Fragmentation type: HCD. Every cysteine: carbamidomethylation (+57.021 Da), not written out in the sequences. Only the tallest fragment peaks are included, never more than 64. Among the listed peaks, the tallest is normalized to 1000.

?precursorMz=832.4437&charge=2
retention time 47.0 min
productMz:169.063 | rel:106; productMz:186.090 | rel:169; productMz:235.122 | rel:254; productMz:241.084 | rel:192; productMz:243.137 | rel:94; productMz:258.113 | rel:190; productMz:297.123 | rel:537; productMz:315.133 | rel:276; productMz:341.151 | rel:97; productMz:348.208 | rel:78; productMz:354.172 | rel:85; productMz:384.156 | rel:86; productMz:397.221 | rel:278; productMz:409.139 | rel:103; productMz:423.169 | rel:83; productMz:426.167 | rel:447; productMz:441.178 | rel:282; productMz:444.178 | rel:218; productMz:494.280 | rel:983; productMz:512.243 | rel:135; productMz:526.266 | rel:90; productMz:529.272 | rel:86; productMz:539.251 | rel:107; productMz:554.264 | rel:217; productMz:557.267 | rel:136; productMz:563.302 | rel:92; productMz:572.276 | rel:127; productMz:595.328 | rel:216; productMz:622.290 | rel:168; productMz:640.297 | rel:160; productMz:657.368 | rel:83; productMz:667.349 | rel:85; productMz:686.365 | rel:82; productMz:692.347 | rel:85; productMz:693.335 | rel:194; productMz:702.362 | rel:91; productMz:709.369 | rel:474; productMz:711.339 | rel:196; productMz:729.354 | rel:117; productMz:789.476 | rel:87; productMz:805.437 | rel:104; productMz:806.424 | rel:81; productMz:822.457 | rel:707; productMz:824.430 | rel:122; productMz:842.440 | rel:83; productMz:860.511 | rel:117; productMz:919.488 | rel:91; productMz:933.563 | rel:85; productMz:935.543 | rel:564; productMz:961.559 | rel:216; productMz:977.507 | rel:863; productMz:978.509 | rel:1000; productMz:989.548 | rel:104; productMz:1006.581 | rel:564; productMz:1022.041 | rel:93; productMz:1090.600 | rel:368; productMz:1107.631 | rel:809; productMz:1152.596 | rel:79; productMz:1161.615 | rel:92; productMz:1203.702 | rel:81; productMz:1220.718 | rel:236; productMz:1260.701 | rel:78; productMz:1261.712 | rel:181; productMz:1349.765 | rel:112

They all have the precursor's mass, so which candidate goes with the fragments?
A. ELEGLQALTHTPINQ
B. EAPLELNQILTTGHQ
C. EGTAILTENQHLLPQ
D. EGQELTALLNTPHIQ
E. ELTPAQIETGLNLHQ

It's D: EGQELTALLNTPHIQ. Tally of matched b and y ions: 2 for A, 1 for B, 2 for C, 15 for D and 3 for E.

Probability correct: 99%
Annotated peaks:
ion	m/z
y4	494.28
y10	1107.63
y7	822.46
y8	935.54
y9	1006.58
b3-18	297.12
y6	709.37
b4-18	426.17
y10-17	1090.60
y3	397.22
b3	315.13
internal-PH	235.12
y11	1220.72
b4	444.18
y5	595.33
b7-18	711.34
internal-QE	258.11
internal-GQ	186.09
b6-18	640.30
b5	557.27
b8-18	824.43
b7	729.35
y12	1349.77
b5-18	539.25
b2-18	169.06
y7-17	805.44
y9-17	989.55
y2-17	243.14
a5	529.27
y6-17	692.35
b8	842.44
y11-17	1203.70
b11-18	1152.60
internal-PHI	348.21